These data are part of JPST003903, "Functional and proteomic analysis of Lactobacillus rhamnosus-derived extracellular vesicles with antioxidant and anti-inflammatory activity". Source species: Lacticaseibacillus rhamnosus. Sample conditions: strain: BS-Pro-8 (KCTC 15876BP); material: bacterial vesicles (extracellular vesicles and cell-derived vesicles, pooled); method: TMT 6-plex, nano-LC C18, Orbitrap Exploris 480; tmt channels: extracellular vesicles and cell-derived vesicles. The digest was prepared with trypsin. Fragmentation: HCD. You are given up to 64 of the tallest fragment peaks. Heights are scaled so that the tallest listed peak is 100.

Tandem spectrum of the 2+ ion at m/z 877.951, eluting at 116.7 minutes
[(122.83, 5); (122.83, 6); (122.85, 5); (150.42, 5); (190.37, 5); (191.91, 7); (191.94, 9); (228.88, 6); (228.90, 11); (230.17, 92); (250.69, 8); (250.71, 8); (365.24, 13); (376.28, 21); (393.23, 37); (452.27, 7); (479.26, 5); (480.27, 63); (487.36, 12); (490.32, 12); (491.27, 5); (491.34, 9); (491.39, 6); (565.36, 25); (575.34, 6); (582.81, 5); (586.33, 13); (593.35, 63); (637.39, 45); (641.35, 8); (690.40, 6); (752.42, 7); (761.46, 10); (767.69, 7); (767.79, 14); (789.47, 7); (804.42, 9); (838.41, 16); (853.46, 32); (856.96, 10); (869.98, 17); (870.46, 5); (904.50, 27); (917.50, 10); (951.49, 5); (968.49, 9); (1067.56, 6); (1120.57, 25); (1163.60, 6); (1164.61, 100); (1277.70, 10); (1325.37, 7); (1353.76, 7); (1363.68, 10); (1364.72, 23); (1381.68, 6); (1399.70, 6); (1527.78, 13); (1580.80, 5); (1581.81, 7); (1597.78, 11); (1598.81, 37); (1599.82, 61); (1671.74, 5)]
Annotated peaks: 838.41: y_8; 951.49: y_9; 393.23: b_1; 641.35: b_3; 804.42: b_4; 917.50: b_5; 1580.80: b_12; 365.24: a_1; 230.17: intact tag; 1581.81: b_12 isotope
Shortlist:
1. (tmt)-YFTYLPAGYTSSR, probability 90%
Modifications: a TMT 6/10/11-plex tag on the N-terminus
Formula: C80[13C]4H120N17[15N]O23
Theoretical neutral mass: 1753.8878 Da
Bond coverage: 5 of 12
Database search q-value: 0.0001